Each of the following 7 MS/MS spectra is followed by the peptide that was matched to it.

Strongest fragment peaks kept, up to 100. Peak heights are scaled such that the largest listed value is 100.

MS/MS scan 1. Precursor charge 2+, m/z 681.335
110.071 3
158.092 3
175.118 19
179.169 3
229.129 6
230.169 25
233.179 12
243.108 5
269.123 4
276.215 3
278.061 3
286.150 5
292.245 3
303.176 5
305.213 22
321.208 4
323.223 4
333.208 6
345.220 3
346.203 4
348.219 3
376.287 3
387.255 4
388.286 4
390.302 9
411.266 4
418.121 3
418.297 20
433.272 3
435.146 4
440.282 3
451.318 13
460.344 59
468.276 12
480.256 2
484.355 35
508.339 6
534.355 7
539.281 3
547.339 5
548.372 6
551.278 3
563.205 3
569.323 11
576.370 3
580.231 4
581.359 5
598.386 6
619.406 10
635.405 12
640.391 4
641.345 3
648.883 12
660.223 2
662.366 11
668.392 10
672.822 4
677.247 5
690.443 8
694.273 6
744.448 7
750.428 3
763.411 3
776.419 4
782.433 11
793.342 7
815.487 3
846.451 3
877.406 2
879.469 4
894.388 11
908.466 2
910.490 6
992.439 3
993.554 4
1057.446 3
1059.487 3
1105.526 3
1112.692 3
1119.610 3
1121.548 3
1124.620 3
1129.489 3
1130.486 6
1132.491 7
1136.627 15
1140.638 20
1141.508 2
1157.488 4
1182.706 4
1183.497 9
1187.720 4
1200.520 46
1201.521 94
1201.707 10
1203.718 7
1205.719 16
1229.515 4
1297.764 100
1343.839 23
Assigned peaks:
y1 +R: 175.118
y2 +Q: 303.176
y4 +QC[+45.9877]: 580.231
y5 +N: 694.273
y6 +V: 793.342
y7 +T: 894.388
b1 +[+304.2071]-Y: 468.276
b2 +T: 569.323
b3 +V: 668.392
b4 +N: 782.433
b5 +Q: 910.490
b6 +C[+45.9877]: 1059.487
y1-17: 158.092
y2-17: 286.150
y3-17: 435.146
y4-17: 563.205
y5-17: 677.247
a1: 440.282
a3: 640.391
prec-17(2+): 672.822
intact tag: 305.213
Potential peptides:
* [+304.2071]-YTVNQC[+45.9877]QR (0.90)
Taxon: Mus musculus

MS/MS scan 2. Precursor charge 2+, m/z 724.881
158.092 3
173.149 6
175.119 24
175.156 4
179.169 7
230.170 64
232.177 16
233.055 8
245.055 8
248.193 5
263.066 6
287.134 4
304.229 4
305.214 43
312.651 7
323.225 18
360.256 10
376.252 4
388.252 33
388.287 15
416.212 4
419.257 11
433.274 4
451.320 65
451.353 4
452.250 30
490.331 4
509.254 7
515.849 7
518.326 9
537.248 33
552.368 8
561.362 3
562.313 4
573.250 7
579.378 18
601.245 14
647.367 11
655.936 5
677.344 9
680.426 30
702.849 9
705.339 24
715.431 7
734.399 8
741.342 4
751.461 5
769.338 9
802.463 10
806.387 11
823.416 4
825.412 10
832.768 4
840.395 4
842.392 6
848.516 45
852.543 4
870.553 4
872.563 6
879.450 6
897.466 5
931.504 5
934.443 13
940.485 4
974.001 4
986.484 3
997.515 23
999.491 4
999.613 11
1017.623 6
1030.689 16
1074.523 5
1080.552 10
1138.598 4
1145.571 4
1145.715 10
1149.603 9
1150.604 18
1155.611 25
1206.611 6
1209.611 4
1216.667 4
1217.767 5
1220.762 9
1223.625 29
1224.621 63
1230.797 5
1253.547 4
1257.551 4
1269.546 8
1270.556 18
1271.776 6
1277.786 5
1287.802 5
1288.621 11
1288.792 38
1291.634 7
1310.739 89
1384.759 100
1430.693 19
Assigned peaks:
y1 +K[+304.2071]: 451.320
y2 +Q: 579.378
y3 +T: 680.426
y4 +A: 751.461
y5 +P: 848.516
y6 +C[+45.9877]: 997.515
b1 +[+304.2071]-M[+15.9949]: 452.250
b2 +C[+45.9877]: 601.245
b4 +PA: 769.338
b2-64: 537.248
b4-64: 705.339
b5-64: 806.387
b6-64: 934.443
a2: 573.250
a4: 741.342
intact tag: 305.214
Potential peptides:
* [+304.2071]-M[+15.9949]C[+45.9877]PATQK[+304.2071] (0.90)
Taxon: Mus musculus

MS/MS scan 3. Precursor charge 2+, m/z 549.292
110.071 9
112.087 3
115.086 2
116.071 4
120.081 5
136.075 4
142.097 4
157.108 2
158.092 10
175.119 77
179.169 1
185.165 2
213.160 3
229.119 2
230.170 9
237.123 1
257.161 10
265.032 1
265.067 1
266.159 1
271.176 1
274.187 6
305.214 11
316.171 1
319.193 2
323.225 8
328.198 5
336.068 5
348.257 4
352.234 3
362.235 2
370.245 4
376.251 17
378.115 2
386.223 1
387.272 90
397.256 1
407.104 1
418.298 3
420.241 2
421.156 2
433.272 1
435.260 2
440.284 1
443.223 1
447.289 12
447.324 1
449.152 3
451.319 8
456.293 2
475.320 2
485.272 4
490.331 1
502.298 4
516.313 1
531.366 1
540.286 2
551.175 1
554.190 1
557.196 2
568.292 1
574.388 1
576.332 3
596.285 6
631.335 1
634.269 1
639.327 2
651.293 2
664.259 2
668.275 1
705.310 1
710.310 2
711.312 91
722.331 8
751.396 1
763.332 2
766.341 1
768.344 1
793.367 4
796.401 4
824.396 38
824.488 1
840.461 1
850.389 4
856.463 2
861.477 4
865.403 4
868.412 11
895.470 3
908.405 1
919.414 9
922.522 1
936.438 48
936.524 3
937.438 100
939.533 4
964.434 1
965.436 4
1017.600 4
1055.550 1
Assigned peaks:
y1 +R: 175.119
y2 +V: 274.187
y3 +L: 387.272
y4 +D: 502.298
y5 +C[+45.9877]: 651.293
y6 +A: 722.331
b1 +[+304.2071]-A: 376.251
b2 +A: 447.289
b3 +C[+45.9877]: 596.285
b4 +D: 711.312
b5 +L: 824.396
y1-18: 157.108
y1-17: 158.092
y2-17: 257.161
y3-17: 370.245
y4-17: 485.272
y5-17: 634.269
y6-17: 705.310
a1: 348.257
a3: 568.292
a5: 796.401
prec-18(2+): 540.286
int. LV-28: 185.165
int. LV: 213.160
int. DL: 229.119
int. C[+45.9877]D: 265.032
int. AC[+45.9877]D: 336.068
int. C[+45.9877]DL: 378.115
int. AC[+45.9877]DL: 449.152
imm. R-17: 112.087
intact tag: 305.214
Potential peptides:
* [+304.2071]-AAC[+45.9877]DLVR (0.90)
Taxon: Mus musculus

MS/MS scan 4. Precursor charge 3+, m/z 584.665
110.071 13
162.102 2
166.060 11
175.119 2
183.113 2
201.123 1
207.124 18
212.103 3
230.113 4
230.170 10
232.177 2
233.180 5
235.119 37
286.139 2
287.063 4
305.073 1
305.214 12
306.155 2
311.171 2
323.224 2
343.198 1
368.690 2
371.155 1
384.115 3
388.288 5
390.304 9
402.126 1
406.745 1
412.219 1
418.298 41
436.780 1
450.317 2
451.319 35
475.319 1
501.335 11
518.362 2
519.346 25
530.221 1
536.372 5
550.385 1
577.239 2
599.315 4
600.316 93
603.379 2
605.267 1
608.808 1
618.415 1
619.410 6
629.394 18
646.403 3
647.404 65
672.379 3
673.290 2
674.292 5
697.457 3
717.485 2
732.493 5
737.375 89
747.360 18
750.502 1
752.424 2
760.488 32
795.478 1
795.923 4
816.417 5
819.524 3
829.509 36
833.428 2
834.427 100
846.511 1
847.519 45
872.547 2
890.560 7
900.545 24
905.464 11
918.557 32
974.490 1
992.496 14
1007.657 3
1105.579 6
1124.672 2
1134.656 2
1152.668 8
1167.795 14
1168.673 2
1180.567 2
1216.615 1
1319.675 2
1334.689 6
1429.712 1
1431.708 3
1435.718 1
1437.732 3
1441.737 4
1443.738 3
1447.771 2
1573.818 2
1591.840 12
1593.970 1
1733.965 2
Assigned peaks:
y1 +K[+304.2071]: 451.319
y2 +C[+45.9877]: 600.316
y3 +H: 737.375
y4 +P: 834.427
y5 +A: 905.464
y6 +S: 992.496
y7 +L: 1105.579
y9 +TQ: 1334.689
b1 +[+304.2071]-I: 418.298
b2 +T: 519.346
b3 +Q: 647.404
b4 +L: 760.488
b5 +S: 847.519
b6 +A: 918.557
b8 +PH: 1152.668
y4-18: 816.417
y6-18: 974.490
y8-17: 1216.615
y8-17(2+): 608.808
b2-18: 501.335
b3-18: 629.394
b5-18: 829.509
b6-18: 900.545
b8-18: 1134.656
a1: 390.304
a3: 619.410
a4: 732.493
a5: 819.524
a6: 890.560
a8: 1124.672
int. LS-18: 183.113
int. LS: 201.123
int. PH-28: 207.124
int. TQ-18: 212.103
int. TQ: 230.113
int. PH: 235.119
int. HC[+45.9877]: 287.063
int. APH: 306.155
int. TQL: 343.198
int. PHC[+45.9877]: 384.115
imm. H: 110.071
intact tag: 305.214
Potential peptides:
* [+304.2071]-ITQLSAPHC[+45.9877]K[+304.2071] (0.90)
Taxon: Mus musculus

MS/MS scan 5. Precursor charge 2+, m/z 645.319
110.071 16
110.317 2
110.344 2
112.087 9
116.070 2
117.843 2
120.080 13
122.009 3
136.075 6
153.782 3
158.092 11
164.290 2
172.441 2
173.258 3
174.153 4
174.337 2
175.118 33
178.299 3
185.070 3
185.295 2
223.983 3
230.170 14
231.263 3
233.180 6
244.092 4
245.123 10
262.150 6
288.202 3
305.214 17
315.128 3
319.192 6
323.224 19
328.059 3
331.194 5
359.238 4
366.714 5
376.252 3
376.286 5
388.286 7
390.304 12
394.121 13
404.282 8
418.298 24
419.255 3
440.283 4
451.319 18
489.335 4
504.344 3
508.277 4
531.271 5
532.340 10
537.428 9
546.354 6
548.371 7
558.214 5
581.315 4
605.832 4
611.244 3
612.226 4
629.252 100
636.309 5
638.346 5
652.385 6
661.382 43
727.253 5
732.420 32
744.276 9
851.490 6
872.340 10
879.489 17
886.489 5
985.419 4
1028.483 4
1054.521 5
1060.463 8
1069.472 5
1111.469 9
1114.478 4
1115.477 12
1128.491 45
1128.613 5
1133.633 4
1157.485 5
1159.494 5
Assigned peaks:
y1 +R: 175.118
y2 +S: 262.150
y4 +FC[+45.9877]: 558.214
y5 +A: 629.252
y5(2+): 315.128
y6 +D: 744.276
y7 +Q: 872.340
b1 +[+304.2071]-L: 418.298
b2 +Q: 546.354
b3 +D: 661.382
b4 +A: 732.420
b5 +F: 879.489
b6 +C[+45.9877]: 1028.483
y1-17: 158.092
y2-17: 245.123
y3-17: 394.121
y5-18: 611.244
y5-17: 612.226
y6-17: 727.253
a1: 390.304
a5: 851.490
prec-18(2+): 636.309
int. QD: 244.092
imm. R-17: 112.087
imm. F: 120.080
intact tag: 305.214
Potential peptides:
* [+304.2071]-LQDAFC[+45.9877]SR (0.90)
Taxon: Mus musculus

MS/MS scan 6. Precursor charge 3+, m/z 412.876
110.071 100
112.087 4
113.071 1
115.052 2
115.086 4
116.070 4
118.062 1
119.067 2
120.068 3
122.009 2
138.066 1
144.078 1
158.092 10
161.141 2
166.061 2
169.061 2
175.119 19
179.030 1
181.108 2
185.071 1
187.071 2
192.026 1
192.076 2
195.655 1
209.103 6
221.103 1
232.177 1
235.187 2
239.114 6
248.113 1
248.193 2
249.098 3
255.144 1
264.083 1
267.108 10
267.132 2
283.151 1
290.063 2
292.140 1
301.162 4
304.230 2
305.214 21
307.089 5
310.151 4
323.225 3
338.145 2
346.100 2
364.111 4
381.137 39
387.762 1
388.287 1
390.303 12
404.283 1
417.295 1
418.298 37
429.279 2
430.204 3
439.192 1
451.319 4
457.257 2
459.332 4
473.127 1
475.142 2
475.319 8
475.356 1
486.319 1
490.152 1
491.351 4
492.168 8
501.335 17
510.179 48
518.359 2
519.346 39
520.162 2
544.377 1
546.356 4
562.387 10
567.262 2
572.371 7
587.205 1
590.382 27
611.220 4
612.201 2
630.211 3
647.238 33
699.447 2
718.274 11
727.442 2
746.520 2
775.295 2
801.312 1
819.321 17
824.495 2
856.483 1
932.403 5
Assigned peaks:
y1 +R: 175.119
y3 +GC[+45.9877]: 381.137
y4 +E: 510.179
y5 +H: 647.238
y6 +A: 718.274
y7 +T: 819.321
b1 +[+304.2071]-L: 418.298
b2 +T: 519.346
b3 +A: 590.382
b4 +H: 727.442
b5 +E: 856.483
b6(2+) +G: 457.257
y1-17: 158.092
y2-17: 307.089
y3-17: 364.111
y4-18: 492.168
y5-17: 630.211
y7-18: 801.312
b2-18: 501.335
b3-18: 572.371
a1: 390.303
a2: 491.351
a3: 562.387
a4: 699.447
int. EG-18: 169.061
int. AH-28: 181.108
int. EG: 187.071
int. AH: 209.103
int. HE-28: 239.114
int. HE-18: 249.098
int. HE: 267.108
int. TAH-18: 292.140
int. TAH: 310.151
int. AHE: 338.145
int. TAHE: 439.192
int. HEGC[+45.9877]: 473.127
imm. H: 110.071
imm. R-17: 112.087
intact tag: 305.214
Potential peptides:
* [+304.2071]-LTAHEGC[+45.9877]R (0.90)

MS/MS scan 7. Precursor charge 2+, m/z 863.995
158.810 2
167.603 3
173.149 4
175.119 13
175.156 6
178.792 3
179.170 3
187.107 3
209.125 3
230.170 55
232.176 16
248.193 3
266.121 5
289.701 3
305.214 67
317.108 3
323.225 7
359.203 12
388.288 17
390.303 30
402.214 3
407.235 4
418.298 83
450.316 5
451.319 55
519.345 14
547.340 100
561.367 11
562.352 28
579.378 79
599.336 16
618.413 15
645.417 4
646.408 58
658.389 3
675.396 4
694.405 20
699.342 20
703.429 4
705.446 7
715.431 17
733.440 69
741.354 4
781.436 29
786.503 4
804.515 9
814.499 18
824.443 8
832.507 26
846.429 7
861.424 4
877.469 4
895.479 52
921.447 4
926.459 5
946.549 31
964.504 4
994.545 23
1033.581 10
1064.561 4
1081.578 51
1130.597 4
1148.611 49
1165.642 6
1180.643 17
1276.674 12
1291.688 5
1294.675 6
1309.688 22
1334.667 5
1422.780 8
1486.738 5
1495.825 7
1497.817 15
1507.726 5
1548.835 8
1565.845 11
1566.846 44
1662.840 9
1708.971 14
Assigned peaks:
y1 +K[TMTpro]: 451.319
y2 +Q: 579.378
y3 +D: 694.405
y4 +S: 781.436
y5 +N: 895.479
y6 +V: 994.545
y7 +S: 1081.578
y8 +V: 1180.643
y9 +E: 1309.688
b1 +[TMTpro]-L: 418.298
b2 +E: 547.340
b3 +V: 646.408
b4 +S: 733.440
b5 +V: 832.507
b6 +N: 946.549
b7 +S: 1033.581
b8 +D: 1148.611
b9 +Q: 1276.674
y2-18: 561.367
y2-17: 562.352
y5-18: 877.469
y7-17: 1064.561
y9-18: 1291.688
b4-18: 715.431
b5-18: 814.499
b8-18: 1130.597
a1: 390.303
a2: 519.345
a3: 618.413
a4: 705.446
a5: 804.515
int. VS: 187.107
int. NSD: 317.108
intact tag: 305.214
Potential peptides:
* [TMTpro]-LEVSVNSDQK[TMTpro] (0.99)
Taxon: Mus musculus

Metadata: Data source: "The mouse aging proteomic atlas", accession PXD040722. The specimen is from Mus musculus. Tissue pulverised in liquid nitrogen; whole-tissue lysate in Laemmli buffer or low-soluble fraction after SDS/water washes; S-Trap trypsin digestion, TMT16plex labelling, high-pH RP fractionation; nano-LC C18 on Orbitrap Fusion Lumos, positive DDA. The proteins underwent trypsin digestion. Instrument used: Orbitrap Fusion Lumos.